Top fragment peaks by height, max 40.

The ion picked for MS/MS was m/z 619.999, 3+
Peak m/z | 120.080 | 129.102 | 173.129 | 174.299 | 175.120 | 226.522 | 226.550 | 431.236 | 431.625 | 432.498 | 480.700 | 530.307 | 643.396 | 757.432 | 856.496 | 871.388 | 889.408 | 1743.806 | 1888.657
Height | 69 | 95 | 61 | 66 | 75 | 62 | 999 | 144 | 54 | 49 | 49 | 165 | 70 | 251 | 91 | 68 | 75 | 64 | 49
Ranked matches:
* GWKETEASLVNLVNAAR - 90%
Theoretical neutral mass: 1856.9745 Da | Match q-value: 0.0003 | Stretches of unproven order: G1-S8, N14-A16
Annotation:
* 175.12 = y1
* 431.24 = y4
* 530.31 = y5
* 643.40 = y6
* 757.43 = y7
* 856.50 = y8
* 871.39 = b8-H2O
* 889.41 = b8

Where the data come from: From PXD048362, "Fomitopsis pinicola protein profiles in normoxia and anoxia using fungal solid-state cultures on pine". Species: Fomitopsis pinicola. Digestion of the proteins employed trypsin. Spectrometer: Orbitrap Exploris 480.